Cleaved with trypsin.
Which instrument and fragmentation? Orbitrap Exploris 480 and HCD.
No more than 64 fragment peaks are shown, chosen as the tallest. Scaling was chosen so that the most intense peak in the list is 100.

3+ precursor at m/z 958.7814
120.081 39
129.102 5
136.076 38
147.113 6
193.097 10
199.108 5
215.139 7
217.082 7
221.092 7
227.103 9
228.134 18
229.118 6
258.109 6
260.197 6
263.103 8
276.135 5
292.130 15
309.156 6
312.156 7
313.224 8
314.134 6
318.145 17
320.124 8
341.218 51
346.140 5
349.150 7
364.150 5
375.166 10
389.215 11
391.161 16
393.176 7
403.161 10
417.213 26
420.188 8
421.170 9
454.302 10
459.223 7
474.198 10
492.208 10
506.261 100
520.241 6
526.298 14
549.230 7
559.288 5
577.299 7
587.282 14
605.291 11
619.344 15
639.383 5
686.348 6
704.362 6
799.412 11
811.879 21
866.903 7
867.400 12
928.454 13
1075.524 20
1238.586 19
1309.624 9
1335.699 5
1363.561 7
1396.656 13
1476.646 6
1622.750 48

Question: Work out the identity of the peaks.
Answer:
mz,ion
147.113,y1 +K
260.197,y2 +L
526.298,y4 +HE
639.383,y5 +L
799.412,y6 +C[+57.0215]
928.454,y7 +E
1075.524,y8 +F
1238.586,y9 +Y
1309.624,y10 +A
1396.656,y11 +S
1622.750,y13 +PE
811.879,y13^2
276.135,b3 +AGF
391.161,b4 +D
492.208,b5 +T
605.291,b6 +L
704.362,b7 +V
129.102,y1-18
866.903,y14-18^2
867.400,y14-17^2
474.198,b5-18
587.282,b6-18
686.348,b7-18
577.299,a6
193.097,int. GY-28
199.108,int. PE-28
215.139,int. TL
217.082,int. DT
221.092,int. GY
227.103,int. PE
229.118,int. VE
258.109,int. EAG
263.103,int. FD
292.130,int. YQ
314.134,int. PES
320.124,int. GFD
346.140,int. FDT-18
349.150,int. GYQ
364.150,int. FDT
403.161,int. EC[+57.0215]L
420.188,int. AGYQ
421.170,int. GFDT
120.081,Imm-F
136.076,Imm-Y

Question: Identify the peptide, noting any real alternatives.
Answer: AGFDTLVEAGYQPESAYFEC[+57.0215]LHELK
Conf.: 99%

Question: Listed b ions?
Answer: b3, b4, b5, b6 and b7.

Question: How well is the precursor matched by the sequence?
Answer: The theoretical value, m/z 958.7812, yields a relative error of +0.2 ppm.

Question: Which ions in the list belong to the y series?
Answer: y1, y2, y4, y5, y6, y7, y8, y9, y10, y11 and y13.